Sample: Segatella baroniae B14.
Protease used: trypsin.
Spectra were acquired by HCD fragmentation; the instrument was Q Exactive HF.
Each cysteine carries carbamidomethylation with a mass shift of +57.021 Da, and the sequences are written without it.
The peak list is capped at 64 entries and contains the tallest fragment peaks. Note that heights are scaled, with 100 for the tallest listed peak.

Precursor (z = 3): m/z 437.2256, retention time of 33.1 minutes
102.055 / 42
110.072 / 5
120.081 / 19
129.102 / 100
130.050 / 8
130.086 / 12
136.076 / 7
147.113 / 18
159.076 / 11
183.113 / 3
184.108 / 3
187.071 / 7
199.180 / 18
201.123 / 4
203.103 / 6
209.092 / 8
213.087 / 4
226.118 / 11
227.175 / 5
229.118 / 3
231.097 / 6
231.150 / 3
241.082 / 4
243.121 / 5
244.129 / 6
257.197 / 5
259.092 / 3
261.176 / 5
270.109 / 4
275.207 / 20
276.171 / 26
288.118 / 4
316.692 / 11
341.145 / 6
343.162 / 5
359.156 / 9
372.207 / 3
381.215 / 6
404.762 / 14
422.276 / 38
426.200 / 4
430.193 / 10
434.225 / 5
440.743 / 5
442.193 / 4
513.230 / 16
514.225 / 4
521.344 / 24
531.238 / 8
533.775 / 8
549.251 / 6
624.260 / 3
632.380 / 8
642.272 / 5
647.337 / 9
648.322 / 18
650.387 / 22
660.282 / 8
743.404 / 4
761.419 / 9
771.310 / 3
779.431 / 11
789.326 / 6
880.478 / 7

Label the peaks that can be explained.
m/z 147.11: y1 +K
m/z 275.21: y2 +K
m/z 422.28: y3 +F
m/z 521.34: y4 +V
m/z 261.18: y4 2+
m/z 650.39: y5 +E
m/z 779.43: y6 +E
m/z 880.48: y7 +T
m/z 440.74: y7 2+
m/z 533.78: y9 2+ +DA
m/z 244.13: b2 +DK
m/z 359.16: b3 +D
m/z 430.19: b4 +A
m/z 531.24: b5 +T
m/z 660.28: b6 +E
m/z 789.33: b7 +E
m/z 129.10: y1-H2O
m/z 130.09: y1-NH3
m/z 257.20: y2-H2O
m/z 632.38: y5-H2O
m/z 316.69: y5-H2O 2+
m/z 761.42: y6-H2O
m/z 381.22: y6-H2O 2+
m/z 226.12: b2-H2O
m/z 341.15: b3-H2O
m/z 513.23: b5-H2O
m/z 642.27: b6-H2O
m/z 771.31: b7-H2O
m/z 159.08: DA-CO internal
m/z 187.07: DA internal
m/z 201.12: EV-CO internal
m/z 203.10: TE-CO internal
m/z 213.09: TE-H2O internal
m/z 229.12: EV internal
m/z 231.10: TE internal
m/z 241.08: EE-H2O internal
m/z 259.09: EE internal
m/z 270.11: DAT-H2O internal
m/z 276.17: FK internal
m/z 288.12: DAT internal
m/z 102.06: E immonium
m/z 120.08: F immonium

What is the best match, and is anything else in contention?
DKDATEEVFKK
Probability: 0.99

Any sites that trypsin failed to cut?
2 in total, after K2 and K10.

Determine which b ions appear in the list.
b2, b3, b4, b5, b6 and b7.

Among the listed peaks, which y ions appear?
y1, y2, y3, y4, y5, y6, y7 and y9.